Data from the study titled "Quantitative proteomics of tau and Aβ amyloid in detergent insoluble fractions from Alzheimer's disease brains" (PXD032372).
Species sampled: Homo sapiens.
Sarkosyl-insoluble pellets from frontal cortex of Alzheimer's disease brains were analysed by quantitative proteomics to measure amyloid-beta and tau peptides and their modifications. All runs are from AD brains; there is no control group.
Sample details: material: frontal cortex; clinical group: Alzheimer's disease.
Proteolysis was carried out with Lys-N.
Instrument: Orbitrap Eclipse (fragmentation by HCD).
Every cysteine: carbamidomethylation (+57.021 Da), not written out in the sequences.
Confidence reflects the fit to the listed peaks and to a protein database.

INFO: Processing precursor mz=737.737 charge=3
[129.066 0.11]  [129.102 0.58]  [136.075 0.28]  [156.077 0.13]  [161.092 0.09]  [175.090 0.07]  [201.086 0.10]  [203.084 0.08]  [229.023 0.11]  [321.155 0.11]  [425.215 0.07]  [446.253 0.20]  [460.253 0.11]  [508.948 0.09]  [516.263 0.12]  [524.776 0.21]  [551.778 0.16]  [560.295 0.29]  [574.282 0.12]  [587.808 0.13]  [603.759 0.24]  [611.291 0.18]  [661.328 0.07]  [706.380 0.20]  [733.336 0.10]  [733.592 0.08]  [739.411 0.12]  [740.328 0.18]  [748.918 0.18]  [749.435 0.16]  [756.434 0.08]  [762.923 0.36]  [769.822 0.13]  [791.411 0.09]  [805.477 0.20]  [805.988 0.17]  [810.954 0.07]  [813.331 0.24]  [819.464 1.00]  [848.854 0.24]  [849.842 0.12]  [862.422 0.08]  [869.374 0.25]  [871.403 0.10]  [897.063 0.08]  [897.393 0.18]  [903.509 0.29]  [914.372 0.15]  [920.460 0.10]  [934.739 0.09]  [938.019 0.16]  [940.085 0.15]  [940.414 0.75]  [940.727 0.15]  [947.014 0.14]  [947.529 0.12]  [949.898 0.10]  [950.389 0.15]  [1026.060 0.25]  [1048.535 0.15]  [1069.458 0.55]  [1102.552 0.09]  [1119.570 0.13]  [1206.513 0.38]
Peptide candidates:
#1 KLW[Oxidation]RDGRGALQNIIPASTGAA: 35%
#2 anything else: 65%
Precursor neutral mass: 2210.189 Da
Identified fragments: 161.092 -> y2, 574.282 -> y7, 706.380 -> b12 2+, 748.918 -> y16 2+, 762.923 -> b13 2+, 810.954 -> b14-NH3 2+, 819.464 -> b14 2+, 903.509 -> b16 2+, 938.019 -> b17-H2O 2+, 1026.060 -> b19 2+